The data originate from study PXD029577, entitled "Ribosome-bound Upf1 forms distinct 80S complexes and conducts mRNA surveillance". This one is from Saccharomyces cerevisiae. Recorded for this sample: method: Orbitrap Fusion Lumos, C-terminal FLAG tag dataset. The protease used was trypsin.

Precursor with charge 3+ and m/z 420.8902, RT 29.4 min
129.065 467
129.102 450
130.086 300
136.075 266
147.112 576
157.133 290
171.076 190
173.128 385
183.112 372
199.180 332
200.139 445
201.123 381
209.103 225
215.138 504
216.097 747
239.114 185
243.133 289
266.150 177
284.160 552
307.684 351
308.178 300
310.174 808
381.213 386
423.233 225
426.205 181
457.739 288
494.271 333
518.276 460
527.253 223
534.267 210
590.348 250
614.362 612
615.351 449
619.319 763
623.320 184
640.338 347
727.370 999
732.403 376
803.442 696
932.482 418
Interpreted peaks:
129.102,y1-18
130.086,y1-17
136.075,immonium Y
147.112,y1
216.097,b2
310.174,y2
381.213,y3
423.233,internal ALTH
457.739,y8-18^2+
518.276,y4
619.319,y5
732.403,y6
803.442,y7
932.482,y8
Sequence: TNIEALTHAYK (prob. 0.99)
Monoisotopic mass: 1259.6510 Da; Precursor mass error: -1.8 ppm; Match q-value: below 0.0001; Protein's organism: Saccharomyces cerevisiae; Precursor neutral mass: 1259.649 Da; Order not shown by the fragments: T1-N2